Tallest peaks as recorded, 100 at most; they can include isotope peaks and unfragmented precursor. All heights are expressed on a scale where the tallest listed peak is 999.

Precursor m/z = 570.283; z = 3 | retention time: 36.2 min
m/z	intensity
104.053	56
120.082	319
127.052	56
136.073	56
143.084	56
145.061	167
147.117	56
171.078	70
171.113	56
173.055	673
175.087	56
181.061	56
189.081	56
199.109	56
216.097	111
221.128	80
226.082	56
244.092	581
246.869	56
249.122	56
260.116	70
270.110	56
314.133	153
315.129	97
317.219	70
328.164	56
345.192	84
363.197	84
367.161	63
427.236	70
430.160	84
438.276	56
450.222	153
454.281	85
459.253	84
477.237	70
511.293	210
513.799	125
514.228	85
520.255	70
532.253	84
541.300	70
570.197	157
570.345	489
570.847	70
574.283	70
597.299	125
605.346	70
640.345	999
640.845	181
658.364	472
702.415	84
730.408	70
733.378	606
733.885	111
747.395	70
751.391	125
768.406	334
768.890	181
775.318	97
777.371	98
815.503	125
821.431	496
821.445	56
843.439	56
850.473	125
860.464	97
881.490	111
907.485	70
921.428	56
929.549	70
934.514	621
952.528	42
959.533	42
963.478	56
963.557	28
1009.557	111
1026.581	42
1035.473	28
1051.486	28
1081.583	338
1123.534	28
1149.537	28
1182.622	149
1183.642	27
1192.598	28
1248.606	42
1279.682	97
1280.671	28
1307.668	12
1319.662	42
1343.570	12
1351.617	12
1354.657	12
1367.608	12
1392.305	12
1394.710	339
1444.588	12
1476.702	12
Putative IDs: {"DGAADPTFLYFGHGLK": "99%"}
Modified residues: none; Formula: C80H113N19O23; Calculated mass: 1707.8257 Da; Bond coverage: 12 of 15; From protein: Translationally-controlled tumor protein (CEY00_Acc33100, A0A2R6P4A1); Location: 149-164; Protein's organism: Actinidia chinensis; Order not fixed by the main ion series: D1-G2, G14-K16
Marked peaks: y11++ at 640.345, b2 at 173.055, y8 at 934.514, y13++ at 733.378, b3 at 244.092, y7 at 821.431, y6 at 658.364, y12 at 1394.710, y9 at 1081.583, immonium F at 120.082, y5 at 511.293, y11++ isotope at 640.845, y14++ at 768.890, a2 at 145.061, internal-DPT at 314.133, y10 at 1182.622, a3 at 216.097, y13++ isotope at 733.885, b4 at 315.129, b8 at 775.318, y11 at 1279.682, y4 at 454.281, y8-NH3++ at 459.253, b5 at 430.160, internal-TF-CO at 221.128, y3 at 317.219, y9++ at 541.300, immonium Y at 136.073, internal-GL at 171.113, internal-PT at 199.109, b3-H2O at 226.082, internal-TF at 249.122, b10 at 1051.486

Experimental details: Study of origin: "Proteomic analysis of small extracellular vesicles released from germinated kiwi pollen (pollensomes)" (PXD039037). Species sampled: Actinidia chinensis. Sample details: material: extracellular vesicles from pollen; treatment: germinated pollen; medium: germination medium (10% sucrose, boric acid, calcium nitrate). The peptides result from digestion with trypsin. Spectrometer: TripleTOF 6600.